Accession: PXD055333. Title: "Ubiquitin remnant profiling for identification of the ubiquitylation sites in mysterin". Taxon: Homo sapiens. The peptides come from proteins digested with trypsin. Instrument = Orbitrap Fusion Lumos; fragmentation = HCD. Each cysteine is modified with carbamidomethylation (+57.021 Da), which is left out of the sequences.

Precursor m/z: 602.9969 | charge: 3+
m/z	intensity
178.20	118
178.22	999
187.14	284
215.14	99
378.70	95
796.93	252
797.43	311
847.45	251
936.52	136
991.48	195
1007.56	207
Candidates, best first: {"LTGTANK(gg)ASLCISTKK": "90%"}
Elemental formula: C75H135N23O26S | Bonds covered: 4 of 15 | Measured neutral mass: 1805.969 Da
Fragment ions: 187.14 [a2], 215.14 [b2], 796.93 [y14 2+], 797.43 [y14 2+ M+1], 847.45 [y15 2+], 936.52 [y8], 1007.56 [y9]